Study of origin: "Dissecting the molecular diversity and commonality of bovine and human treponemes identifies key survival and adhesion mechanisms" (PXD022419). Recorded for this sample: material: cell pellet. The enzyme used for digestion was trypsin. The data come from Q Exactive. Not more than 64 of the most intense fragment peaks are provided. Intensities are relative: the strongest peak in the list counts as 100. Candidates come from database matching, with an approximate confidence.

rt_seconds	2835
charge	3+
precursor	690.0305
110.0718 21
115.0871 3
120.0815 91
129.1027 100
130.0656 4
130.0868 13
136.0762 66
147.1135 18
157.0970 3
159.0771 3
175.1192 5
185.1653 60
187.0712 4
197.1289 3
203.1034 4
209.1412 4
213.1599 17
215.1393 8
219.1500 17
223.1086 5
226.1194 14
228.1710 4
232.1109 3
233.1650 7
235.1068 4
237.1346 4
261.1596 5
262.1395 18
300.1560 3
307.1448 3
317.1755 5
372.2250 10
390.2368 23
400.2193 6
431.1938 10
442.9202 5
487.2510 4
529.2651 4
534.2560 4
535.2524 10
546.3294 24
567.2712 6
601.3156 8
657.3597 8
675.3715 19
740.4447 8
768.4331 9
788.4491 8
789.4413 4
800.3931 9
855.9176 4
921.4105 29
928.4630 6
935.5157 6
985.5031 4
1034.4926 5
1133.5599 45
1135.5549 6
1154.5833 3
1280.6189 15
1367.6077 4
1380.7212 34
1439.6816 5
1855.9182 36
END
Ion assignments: imm. F = 120.0815; y1-H2O = 129.1027; y1-NH3 = 130.0868; imm. Y = 136.0762; y1 = 147.1135; int. GV = 157.0970; int. SA = 159.0771; a2 = 185.1653; int. EG = 187.0712; b2 = 213.1599; int. VK = 228.1710; int. FL-CO = 233.1650; int. AY = 235.1068; int. FL = 261.1596; y2 = 262.1395; int. LEG = 300.1560; y3-H2O = 372.2250; y3 = 390.2368; int. GVKD = 400.2193; y5 = 546.3294; y6-H2O = 657.3597; y6 = 675.3715; a8 = 740.4447; b8 = 768.4331; y7 = 788.4491; y17^2 = 928.4630; y8 = 935.5157; b11 = 1133.5599; b12 = 1280.6189; y17 = 1855.9182
Assignment: VLSGRPSAYSDFLEGVKDK - 0.99
Modifications: none | Chemical formula: C92H146N24O30 | Calculated monoisotopic mass: 2067.0637 Da | Error: +2.9 ppm | Intensity explained: 71% | Bonds covered: 9 of 18 | Source protein: phenylalanine--tRNA ligase (pheS, A0A0B7GVG9) | Observed mass: 2067.070 Da | Residues the ladder does not order: V1-L2, S3-A8, Y9-D11, G15-V16